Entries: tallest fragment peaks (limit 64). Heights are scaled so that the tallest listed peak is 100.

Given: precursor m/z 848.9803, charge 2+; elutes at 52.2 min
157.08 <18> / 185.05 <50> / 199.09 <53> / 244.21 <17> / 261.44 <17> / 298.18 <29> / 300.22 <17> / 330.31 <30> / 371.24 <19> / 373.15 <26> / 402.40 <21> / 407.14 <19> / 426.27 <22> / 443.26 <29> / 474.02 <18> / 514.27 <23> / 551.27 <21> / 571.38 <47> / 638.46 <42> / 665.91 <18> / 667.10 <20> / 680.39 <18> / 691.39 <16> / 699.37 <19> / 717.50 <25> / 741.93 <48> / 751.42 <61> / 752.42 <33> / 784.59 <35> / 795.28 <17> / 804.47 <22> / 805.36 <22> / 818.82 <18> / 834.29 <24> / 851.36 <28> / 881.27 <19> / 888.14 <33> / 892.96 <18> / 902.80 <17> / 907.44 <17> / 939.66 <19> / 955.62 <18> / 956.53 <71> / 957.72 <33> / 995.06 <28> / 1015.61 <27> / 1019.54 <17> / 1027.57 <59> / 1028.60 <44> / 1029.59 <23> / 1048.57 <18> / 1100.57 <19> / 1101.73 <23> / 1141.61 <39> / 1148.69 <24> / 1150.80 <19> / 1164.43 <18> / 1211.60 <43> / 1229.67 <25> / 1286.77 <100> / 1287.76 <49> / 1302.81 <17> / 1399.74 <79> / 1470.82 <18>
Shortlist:
* ALILGESYVLSSGFIK [confident, 99%]
Modified residues: none | Elemental formula: C80H129N17O23 | Precursor mass error: +0.8 ppm | Explained intensity: 31% | Cleavages seen: 9 of 15 | Order not shown by the fragments: A1-L2, S7-V9, S12-G13, F14-K16
What each peak is:
- 157.08: a2
- 185.05: b2
- 298.18: b3
- 407.14: y3
- 551.27: y5
- 638.46: y6
- 691.39: y13-H2O++
- 751.42: y7
- 752.42: y7 isotope
- 804.47: y15-H2O++
- 1100.57: y10
- 1229.67: y11
- 1286.77: y12
- 1287.76: y12 isotope
- 1399.74: y13

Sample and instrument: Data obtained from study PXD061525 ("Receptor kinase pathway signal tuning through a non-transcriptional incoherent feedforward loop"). Sample: Arabidopsis thaliana. Conditions of this sample: treatment: CLE45 peptide; material: roots; dose: 20 nM; time: 3 h treatment; extract: anti-GFP immunoprecipitate, gel lane 15-250 kDa. Proteins were digested with trypsin. The peptides were measured on Orbitrap Fusion. Fragment m/z values are accurate only to about 0.5.